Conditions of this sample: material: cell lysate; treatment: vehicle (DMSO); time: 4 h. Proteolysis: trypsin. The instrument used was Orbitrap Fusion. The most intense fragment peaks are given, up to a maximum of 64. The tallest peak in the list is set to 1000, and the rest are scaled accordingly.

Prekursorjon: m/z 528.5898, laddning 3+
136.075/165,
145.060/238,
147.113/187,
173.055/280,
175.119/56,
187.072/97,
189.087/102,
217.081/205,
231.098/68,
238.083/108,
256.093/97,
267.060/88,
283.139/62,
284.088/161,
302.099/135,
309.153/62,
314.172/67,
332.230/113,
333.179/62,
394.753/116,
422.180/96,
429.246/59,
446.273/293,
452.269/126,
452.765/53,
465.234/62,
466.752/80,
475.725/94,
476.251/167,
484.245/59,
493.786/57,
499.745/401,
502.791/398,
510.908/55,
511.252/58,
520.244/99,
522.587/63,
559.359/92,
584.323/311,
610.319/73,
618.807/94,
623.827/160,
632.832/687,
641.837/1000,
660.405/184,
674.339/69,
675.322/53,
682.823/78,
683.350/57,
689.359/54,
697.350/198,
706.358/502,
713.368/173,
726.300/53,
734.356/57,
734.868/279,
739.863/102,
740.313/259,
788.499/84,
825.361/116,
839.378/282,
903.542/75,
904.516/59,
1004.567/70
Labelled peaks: y1 +K = 147.113, y3 +GK = 332.230, y4 +N = 446.273, y5 +I = 559.359, y6 +T = 660.405, y7 +K = 788.499, y7++ = 394.753, y8++ +D = 452.269, y9 +T = 1004.567, y9++ = 502.791, y10++ +Y = 584.323, y11++ +S(fo) = 641.837, y12++ +E = 706.358, y13++ +G = 734.868, b2 +DG = 173.055, b3 +E = 302.099, y4-NH3 = 429.246, y9-H2O++ = 493.786, y11-H2O++ = 632.832, y12-H2O++ = 697.350, b3-H2O = 284.088, a2 = 145.060, precursor-H2O+++ = 522.587, internal GE = 187.072, internal TD-CO = 189.087, internal TD = 217.081, immonium Y = 136.075
Match: DGES(fo)YTDKTINGKK [0.90]
Modified residues: formylation on S4; Matched intensity: 63%; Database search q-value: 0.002; Source protein: Cell wall-binding repeat protein (CLOSTASPAR_06705, C0DBP8); Residues the ladder does not order: G12-K13